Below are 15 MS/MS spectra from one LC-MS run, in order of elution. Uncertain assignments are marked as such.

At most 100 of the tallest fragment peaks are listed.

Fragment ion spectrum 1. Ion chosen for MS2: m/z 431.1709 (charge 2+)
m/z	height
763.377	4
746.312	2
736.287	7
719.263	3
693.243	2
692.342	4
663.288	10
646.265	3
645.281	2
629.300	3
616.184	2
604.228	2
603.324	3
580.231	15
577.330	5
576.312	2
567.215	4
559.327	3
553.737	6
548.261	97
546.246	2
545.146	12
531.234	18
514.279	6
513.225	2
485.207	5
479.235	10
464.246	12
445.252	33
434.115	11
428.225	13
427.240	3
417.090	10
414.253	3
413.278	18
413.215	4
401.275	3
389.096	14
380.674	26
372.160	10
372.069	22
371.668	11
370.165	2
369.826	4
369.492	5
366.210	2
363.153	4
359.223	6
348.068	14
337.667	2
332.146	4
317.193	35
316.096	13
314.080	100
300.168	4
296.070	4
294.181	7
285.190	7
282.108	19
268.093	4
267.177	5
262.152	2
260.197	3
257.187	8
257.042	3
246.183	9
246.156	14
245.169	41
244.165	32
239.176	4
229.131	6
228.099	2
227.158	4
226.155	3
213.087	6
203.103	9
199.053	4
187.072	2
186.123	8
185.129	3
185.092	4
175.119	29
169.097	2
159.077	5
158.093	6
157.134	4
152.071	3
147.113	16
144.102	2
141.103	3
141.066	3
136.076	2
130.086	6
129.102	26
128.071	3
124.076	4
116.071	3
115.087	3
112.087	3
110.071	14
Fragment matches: no assignments
Best candidate: unknown

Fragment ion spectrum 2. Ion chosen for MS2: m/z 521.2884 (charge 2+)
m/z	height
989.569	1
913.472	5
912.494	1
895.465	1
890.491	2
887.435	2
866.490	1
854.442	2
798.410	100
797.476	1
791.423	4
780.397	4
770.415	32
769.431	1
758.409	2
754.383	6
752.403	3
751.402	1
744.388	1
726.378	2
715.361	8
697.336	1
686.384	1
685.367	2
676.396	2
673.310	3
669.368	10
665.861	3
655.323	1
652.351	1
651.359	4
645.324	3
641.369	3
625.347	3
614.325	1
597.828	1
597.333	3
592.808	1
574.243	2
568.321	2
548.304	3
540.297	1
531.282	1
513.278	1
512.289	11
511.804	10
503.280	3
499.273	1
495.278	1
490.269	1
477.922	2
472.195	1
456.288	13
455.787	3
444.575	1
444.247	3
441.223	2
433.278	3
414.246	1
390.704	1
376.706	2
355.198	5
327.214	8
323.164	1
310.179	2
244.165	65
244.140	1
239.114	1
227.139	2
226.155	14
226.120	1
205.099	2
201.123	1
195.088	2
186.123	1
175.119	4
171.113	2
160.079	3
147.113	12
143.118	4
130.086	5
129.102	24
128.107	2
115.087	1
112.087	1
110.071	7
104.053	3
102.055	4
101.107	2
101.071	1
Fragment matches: no assignments
Best candidate: not identified

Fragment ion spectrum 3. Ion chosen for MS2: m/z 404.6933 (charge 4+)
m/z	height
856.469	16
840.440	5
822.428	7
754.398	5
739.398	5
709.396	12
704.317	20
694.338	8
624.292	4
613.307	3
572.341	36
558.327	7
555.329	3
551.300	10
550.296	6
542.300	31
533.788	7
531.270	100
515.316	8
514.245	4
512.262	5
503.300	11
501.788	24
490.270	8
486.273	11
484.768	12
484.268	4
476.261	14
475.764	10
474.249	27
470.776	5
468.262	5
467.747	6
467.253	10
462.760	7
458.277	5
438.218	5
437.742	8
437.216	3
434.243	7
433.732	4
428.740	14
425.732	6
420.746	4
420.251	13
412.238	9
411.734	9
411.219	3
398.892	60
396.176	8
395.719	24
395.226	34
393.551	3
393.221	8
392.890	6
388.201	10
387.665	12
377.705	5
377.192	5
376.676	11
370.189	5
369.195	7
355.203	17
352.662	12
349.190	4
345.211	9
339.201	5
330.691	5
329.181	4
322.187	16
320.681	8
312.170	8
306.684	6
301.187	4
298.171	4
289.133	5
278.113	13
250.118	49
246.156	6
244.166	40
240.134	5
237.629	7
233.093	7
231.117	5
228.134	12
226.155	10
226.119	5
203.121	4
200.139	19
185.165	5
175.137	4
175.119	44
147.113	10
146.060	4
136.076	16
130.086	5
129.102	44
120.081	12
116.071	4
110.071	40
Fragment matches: no assignments
Best candidate: none found

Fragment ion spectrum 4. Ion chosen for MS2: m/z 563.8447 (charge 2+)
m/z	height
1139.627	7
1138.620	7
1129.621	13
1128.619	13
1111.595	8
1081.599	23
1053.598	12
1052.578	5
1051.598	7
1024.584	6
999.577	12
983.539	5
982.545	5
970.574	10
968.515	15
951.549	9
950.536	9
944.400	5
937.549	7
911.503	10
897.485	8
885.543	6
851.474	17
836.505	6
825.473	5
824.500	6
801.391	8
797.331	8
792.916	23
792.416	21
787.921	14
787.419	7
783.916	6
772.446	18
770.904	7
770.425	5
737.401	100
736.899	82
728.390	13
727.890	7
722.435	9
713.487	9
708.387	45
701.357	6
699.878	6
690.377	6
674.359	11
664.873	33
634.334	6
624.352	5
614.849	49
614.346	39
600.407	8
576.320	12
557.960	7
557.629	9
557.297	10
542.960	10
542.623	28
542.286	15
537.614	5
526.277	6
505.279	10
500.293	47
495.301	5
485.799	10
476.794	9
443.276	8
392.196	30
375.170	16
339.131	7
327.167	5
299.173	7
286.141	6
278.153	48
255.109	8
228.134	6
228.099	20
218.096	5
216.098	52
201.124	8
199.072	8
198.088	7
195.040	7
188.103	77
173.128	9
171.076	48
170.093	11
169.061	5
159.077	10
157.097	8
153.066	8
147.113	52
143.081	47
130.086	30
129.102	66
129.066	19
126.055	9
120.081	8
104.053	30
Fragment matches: 147.113 y1+ +K, 600.407 y5+, 713.487 y6+ +L, 216.098 b3+ +SGA, 129.102 y1-H2O+, 130.086 y1-NH3+, 198.088 b3-H2O+, 188.103 a3+
Best candidate: SGATPLILLNK
Conf.: 50%
Also possible: -
Looks chimeric with: NTGSTVEARPVALNMK, charge 3, m/z 563.30; its peaks: 278.153 y2+, 392.196 y3+, 505.279 y4+, 576.320 y5+, 999.577 y9+, 1128.619 y10+

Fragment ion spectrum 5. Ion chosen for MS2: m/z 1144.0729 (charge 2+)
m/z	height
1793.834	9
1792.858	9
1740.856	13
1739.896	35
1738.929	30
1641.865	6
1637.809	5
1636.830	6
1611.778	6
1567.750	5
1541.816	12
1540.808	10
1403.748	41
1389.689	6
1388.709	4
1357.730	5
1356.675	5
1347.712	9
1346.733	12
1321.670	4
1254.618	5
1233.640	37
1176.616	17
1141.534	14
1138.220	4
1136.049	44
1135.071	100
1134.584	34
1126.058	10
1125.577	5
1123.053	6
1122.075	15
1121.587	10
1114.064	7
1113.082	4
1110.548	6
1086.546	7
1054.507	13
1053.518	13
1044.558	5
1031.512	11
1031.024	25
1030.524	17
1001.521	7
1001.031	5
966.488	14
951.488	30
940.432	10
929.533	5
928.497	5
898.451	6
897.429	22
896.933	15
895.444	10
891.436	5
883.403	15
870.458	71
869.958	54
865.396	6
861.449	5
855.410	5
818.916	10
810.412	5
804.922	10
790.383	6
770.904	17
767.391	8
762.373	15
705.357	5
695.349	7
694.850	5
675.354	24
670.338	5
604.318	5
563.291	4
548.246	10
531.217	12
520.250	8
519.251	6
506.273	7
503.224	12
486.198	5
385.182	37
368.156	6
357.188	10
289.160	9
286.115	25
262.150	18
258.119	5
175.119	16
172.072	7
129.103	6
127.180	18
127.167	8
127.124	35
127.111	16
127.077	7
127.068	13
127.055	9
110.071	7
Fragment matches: 175.119 y1+ +R, 604.318 y5+, 767.391 y6+ +Y, 895.444 y7+ +Q, 966.488 y8+ +A, 1176.616 y10+ +PI, 1233.640 y11+ +G, 1346.733 y12+ +L, 1403.748 y13+ +G, 1540.808 y14+ +H, 770.904 y14++, 1641.865 y15+ +T, 1738.929 y16+ +P, 869.958 y16++, 951.488 y17++ +Y, 1001.031 y18++ +V, 1086.546 y20++ +GN, 172.072 b2+ +NG, 286.115 b3+ +N, 385.182 b4+ +V, 548.246 b5+ +Y, 883.403 b8+ +PTH, 940.432 b9+ +G, 1053.518 b10+ +L, 1110.548 b11+ +G, 861.449 y16-NH3++, 368.156 b4-NH3+, 531.217 b5-NH3+, 865.396 b8-H2O+, 258.119 a3+, 357.188 a4+, 520.250 a5+, 855.410 a8+, 1134.584 precursor-H2O++, 1135.071 precursor-NH3++, 506.273 internal PTHGL, 563.291 internal PTHGLG, 110.071 Imm-H, 870.458 y16++ isotope, 1541.816 y14+ isotope
Best candidate: NGNVYPTHGLGPIAQYMNLAR as its M+1 isotope
Conf.: 90%
Also possible: -
Cleavages seen: 16 of 20

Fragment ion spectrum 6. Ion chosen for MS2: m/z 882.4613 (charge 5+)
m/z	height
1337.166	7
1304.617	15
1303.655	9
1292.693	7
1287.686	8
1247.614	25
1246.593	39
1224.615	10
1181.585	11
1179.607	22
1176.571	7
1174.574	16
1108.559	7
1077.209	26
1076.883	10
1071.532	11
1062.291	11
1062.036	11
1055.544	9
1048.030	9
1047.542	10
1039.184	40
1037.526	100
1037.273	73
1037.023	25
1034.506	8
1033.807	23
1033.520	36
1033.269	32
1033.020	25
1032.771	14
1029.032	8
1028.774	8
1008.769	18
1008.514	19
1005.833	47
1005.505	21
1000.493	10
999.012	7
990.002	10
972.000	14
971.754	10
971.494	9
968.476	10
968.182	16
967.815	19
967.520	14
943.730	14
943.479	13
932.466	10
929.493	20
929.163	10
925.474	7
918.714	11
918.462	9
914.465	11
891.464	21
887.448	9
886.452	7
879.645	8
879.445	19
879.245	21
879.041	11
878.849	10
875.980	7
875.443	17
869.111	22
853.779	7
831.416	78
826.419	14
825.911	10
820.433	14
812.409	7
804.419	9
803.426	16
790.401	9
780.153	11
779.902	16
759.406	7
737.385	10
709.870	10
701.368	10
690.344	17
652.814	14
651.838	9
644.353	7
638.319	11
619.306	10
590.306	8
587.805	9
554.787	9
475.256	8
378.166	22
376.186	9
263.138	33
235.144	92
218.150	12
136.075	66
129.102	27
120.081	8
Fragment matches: no assignments
Best candidate: none found

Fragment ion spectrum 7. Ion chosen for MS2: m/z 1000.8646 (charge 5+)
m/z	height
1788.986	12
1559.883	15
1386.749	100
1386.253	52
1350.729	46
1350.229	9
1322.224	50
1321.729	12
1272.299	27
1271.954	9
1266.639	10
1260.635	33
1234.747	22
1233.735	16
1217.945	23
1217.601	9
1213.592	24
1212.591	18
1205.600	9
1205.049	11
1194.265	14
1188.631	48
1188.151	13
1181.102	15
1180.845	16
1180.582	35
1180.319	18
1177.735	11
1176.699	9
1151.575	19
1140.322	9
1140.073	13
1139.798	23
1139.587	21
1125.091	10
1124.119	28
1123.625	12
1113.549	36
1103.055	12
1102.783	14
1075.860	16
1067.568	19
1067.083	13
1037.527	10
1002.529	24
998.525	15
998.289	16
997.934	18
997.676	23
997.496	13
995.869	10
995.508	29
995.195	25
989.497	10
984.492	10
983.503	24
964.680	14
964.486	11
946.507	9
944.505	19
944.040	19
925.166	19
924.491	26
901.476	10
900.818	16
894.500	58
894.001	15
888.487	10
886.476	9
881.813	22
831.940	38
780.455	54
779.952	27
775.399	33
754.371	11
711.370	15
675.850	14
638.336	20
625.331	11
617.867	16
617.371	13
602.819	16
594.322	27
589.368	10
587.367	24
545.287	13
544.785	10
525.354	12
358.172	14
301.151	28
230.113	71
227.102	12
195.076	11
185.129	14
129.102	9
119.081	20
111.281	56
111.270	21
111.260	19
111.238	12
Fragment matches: no assignments
Best candidate: no confident match
Part of the spectrum fits: TQAGPGLELMDVPMPEVGPNDVLIKIHK, charge 3, m/z 1000.20; its peaks: 230.113 b2+, 301.151 b3+, 358.172 b4+, 525.354 y4+, 625.331 b7+, 754.371 b8+, 1212.591 b12+, 1233.735 y11+

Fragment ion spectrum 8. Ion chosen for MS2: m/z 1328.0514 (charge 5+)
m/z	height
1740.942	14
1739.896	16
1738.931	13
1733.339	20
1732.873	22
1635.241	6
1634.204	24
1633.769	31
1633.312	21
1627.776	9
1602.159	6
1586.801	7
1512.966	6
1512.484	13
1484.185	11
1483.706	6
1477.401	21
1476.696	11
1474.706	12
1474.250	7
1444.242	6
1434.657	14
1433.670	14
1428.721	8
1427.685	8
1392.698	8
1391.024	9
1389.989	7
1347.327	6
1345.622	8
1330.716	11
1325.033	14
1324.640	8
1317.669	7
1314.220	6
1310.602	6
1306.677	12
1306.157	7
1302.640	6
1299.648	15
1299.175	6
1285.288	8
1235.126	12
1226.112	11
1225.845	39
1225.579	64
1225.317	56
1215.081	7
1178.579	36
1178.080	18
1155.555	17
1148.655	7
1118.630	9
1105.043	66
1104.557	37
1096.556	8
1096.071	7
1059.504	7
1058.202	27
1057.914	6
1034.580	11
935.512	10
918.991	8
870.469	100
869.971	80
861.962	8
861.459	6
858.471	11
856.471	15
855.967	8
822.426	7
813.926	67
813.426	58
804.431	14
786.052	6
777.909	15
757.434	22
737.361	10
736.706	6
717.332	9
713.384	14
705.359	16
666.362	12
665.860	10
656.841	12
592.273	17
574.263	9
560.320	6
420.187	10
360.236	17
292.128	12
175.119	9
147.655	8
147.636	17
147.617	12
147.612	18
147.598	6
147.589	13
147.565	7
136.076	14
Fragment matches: no assignments
Best candidate: unknown

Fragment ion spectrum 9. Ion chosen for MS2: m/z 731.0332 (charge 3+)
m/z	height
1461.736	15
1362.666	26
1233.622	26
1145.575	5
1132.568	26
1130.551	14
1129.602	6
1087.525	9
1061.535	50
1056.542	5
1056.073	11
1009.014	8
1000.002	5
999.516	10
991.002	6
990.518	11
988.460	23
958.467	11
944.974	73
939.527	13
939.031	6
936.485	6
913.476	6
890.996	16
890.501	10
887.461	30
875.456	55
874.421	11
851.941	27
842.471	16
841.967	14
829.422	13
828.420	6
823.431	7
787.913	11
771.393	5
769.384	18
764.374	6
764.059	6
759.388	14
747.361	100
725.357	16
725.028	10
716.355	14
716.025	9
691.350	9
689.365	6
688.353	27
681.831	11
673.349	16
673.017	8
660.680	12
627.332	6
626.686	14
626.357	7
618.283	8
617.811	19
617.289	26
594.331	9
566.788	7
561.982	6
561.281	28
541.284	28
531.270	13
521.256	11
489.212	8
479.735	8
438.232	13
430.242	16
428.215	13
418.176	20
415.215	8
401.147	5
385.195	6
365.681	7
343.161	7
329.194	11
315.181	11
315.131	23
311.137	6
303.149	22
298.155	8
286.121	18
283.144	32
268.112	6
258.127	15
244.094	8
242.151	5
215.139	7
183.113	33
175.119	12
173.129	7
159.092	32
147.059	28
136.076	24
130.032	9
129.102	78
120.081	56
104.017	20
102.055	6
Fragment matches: no assignments
Best candidate: unidentified
Part of the spectrum fits: FYPGEKKNDPEFAKSLLGNATLFVNDAFGTAHR, charge 5, m/z 731.77; its peaks: 175.119 y1+, 311.137 b2+, 541.284 y5+, 688.353 y6+, 759.388 y7+, 874.421 y8+, 988.460 y9+, 1087.525 y10+

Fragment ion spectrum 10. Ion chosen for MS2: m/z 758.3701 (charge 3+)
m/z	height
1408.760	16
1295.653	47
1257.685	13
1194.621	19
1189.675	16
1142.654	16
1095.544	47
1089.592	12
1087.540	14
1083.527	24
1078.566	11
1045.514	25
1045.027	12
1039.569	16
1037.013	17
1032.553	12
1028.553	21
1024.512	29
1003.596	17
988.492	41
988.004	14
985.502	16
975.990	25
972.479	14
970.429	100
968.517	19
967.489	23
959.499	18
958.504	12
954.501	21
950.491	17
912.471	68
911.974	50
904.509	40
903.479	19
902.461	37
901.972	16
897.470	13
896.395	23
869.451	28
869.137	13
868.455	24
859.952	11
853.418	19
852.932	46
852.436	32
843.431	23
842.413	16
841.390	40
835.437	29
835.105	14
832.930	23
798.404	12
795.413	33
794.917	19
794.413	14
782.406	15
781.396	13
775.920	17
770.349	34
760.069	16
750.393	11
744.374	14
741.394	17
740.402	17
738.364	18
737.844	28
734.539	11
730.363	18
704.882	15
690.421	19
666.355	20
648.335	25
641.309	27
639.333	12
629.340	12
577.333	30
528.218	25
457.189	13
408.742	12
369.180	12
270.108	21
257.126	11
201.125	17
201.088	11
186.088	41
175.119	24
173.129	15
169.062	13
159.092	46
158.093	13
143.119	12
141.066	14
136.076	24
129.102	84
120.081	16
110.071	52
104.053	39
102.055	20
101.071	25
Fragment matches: 175.119 y1+ +R, 843.431 y7+, 1028.553 y9+ +GK, 794.413 y14++, 186.088 b2+ +AN, 954.501 y8-NH3+, 169.062 b2-NH3+, 158.093 a2+, 104.053 Imm-M, 120.081 Imm-F, 136.076 Imm-Y, 794.917 y14++ isotope, 795.413 y14++ 2nd isotope
Best candidate: ANNGDVDSMLDLGKLFYTGSR
Conf.: 75%
Also possible: -
Looks chimeric with: STMHALEAEIQSANAAITVAKDDLNYTR, charge 4, m/z 759.13; its peaks: 457.189 b4+, 641.309 b6+, 666.355 y5+, 770.349 b7+, 841.390 b8+, 970.429 b9+, 1024.512 y8+, 1095.544 y9+, 1295.653 y11+

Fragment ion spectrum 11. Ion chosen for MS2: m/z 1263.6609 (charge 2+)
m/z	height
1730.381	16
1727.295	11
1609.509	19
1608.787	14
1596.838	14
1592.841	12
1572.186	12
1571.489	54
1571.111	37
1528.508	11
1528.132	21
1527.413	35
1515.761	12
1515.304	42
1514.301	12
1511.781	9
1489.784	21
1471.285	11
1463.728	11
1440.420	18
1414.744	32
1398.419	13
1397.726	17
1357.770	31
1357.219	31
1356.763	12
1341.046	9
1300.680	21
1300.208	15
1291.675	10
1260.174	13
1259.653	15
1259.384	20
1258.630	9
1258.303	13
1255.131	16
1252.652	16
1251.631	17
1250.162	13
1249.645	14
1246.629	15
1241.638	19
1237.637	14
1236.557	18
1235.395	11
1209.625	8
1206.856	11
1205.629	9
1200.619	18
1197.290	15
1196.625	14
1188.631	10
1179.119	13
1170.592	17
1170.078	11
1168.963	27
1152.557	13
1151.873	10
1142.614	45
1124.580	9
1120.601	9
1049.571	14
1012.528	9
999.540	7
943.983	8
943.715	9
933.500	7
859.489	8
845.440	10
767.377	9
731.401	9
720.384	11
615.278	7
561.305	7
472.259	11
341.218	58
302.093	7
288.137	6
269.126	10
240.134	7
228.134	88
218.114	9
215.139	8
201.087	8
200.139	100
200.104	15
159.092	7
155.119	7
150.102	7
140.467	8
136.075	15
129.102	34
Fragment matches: no assignments
Best candidate: unknown

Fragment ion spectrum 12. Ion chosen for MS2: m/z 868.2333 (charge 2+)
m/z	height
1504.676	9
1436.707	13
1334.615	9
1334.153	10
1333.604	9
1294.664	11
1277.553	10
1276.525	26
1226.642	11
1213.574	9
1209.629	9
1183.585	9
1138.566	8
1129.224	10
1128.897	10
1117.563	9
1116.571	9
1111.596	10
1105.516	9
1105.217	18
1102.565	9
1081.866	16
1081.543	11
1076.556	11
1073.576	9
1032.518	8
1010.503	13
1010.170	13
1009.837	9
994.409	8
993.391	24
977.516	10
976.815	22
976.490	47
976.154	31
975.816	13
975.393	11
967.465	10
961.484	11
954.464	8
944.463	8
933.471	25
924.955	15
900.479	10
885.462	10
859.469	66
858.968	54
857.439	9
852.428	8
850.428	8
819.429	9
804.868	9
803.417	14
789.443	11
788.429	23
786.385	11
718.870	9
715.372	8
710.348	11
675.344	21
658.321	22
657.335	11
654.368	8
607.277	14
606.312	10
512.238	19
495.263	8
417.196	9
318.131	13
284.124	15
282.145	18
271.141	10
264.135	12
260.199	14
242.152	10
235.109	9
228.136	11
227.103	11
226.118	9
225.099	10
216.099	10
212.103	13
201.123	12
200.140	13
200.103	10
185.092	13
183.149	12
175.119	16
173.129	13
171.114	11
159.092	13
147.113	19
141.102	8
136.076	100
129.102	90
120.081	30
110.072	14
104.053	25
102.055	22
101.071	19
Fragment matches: no assignments
Best candidate: none found

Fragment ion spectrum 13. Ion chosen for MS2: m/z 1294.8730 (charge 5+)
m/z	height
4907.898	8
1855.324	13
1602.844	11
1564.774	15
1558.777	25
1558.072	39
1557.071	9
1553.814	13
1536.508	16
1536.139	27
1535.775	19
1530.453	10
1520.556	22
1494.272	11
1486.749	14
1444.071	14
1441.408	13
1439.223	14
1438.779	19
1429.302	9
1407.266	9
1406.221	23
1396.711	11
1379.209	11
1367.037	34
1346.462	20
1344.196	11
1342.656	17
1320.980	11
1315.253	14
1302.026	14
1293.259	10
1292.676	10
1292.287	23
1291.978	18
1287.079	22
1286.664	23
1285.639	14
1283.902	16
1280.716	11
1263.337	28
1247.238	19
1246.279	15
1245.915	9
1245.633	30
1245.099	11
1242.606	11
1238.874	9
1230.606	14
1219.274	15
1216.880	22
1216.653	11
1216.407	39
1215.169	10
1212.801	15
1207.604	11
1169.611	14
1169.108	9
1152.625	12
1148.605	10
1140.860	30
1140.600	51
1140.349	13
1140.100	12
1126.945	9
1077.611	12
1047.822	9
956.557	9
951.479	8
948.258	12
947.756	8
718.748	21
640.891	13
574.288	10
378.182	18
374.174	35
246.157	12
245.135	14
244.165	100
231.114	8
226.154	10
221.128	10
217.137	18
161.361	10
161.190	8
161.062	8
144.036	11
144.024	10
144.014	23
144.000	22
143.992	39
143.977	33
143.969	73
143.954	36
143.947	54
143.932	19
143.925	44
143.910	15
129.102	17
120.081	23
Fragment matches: no assignments
Best candidate: unassigned

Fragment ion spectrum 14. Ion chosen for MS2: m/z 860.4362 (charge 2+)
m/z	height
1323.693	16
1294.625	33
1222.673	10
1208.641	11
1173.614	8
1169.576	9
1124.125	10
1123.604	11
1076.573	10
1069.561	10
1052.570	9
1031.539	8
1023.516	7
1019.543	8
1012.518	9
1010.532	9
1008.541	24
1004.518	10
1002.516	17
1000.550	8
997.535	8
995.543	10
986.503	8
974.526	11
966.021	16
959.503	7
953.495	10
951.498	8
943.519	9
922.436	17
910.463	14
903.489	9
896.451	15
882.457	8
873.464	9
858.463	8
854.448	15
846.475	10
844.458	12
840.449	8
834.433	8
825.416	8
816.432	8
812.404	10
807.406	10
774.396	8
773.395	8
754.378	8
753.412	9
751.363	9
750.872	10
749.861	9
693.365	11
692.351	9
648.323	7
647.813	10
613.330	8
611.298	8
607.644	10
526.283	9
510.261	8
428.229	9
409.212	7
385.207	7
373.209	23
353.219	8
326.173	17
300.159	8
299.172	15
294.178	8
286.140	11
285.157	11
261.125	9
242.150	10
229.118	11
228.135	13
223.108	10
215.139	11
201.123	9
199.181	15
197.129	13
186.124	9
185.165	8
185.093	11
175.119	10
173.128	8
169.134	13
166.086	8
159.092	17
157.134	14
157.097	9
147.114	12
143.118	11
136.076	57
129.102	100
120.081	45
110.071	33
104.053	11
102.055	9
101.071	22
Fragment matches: no assignments
Best candidate: no reliable match
Part of the spectrum fits: GVQFLLDAVVDYLPSPVETVPAHAESTLDPEK, charge 4, m/z 859.95; its peaks: 147.114 y1+, 157.097 b2+, 285.157 b3+, 373.209 y3+, 844.458 b8+, 943.519 b9+, 1294.625 y12+

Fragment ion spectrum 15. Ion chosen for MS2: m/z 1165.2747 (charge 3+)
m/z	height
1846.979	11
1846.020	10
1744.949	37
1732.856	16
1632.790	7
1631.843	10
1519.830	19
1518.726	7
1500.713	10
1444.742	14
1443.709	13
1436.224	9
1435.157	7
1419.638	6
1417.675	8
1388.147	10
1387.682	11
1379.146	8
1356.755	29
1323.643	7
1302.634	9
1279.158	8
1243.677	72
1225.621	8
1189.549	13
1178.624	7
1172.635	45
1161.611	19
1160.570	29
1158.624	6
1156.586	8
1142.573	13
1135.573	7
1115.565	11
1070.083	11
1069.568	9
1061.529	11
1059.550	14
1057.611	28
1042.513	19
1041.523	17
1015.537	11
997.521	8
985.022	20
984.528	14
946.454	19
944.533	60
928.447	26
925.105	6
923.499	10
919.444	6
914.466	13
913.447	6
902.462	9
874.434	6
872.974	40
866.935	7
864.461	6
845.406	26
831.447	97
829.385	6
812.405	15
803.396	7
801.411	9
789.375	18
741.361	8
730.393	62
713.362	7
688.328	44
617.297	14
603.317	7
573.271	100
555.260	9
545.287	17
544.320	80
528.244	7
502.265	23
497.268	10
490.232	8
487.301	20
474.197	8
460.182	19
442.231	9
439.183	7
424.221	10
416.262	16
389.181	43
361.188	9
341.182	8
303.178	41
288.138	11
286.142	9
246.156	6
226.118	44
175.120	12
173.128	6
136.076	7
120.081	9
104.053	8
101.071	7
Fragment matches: no assignments
Best candidate: no confident match

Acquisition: The sample was sourced from Akkermansia muciniphila ATCC BAA-835. Cell pellets lysed by sonication in Tris buffer, proteins reduced, alkylated and trypsin digested; peptides analysed by nanoLC-MS/MS on an nLC1000 with an Orbitrap Exploris 480. Experimental condition: strain: MucT (ATCC BAA-835); material: cells; medium: basal medium; treatment: vehicle control; time: 12 h. Protease: trypsin. Spectra from Orbitrap Exploris 480, fragmentation method HCD.